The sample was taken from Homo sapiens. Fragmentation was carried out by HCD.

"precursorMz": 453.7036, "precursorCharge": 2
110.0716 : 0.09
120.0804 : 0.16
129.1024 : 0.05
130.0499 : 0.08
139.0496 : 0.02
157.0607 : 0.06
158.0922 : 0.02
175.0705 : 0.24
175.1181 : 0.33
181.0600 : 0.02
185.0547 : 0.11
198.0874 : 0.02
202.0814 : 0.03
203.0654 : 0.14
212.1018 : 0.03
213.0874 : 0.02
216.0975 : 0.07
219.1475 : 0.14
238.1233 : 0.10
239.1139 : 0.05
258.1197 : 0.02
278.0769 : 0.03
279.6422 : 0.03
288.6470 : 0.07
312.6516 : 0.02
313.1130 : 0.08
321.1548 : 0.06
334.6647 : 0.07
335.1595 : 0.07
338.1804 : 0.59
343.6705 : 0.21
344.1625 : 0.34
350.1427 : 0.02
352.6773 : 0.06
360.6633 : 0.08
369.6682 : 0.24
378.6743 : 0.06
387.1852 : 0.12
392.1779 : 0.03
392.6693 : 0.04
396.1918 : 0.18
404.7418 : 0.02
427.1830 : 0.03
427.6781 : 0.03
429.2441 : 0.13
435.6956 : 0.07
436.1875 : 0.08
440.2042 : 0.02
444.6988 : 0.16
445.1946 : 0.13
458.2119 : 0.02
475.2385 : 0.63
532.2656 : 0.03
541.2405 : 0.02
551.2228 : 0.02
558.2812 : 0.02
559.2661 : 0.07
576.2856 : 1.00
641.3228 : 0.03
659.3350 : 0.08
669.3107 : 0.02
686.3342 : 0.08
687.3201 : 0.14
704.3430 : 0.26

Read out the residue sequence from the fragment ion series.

A precursor at m/z 453.7036 with charge 2+ means a neutral mass of 905.393 Da.

The y series is read from the C-terminus and starts from water plus a proton (19.018):
y1 175.1181: +156.1003 = R
y2 338.1804: +163.0623 = Y
y3 475.2385: +137.0581 = H
y4 576.2856: +101.0471 = T
y5 704.3430: +128.0574 = Q
Remaining mass between the last y ion and MH+: 202.06 = a gap, perhaps D + S

The steps fix [202.06]QTHYR, where a mass stands for residues that they leave open.

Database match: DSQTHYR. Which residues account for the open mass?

202.06: DS, 202.059 by calculation
Peptide mass: 905.399 Da (calculated).

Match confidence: very strong, 99%
Assigned peaks: immonium H at 110.0716, y(1)-NH3 at 158.0922, a(2) at 175.0705, y(1) at 175.1181, b(2)-H2O at 185.0547, int(SQ-H2O) at 198.0874, b(2) at 203.0654, int(SQ) at 216.0975, int(TH) at 239.1139, y(4)-H2O^2 at 279.6422, y(4)^2 at 288.6470, b(3)-H2O at 313.1130, y(2)-NH3 at 321.1548, y(2) at 338.1804, y(5)-H2O^2 at 343.6705, y(5)-NH3^2 at 344.1625, y(5)^2 at 352.6773, y(6)-H2O^2 at 387.1852, y(6)^2 at 396.1918, parent-H2O^2 at 444.6988, parent-NH3^2 at 445.1946, y(3)-NH3 at 458.2119, y(3) at 475.2385, b(5)-H2O at 551.2228, y(4)-H2O at 558.2812, y(4) at 576.2856, y(5)-H2O at 686.3342, y(5)-NH3 at 687.3201, y(5) at 704.3430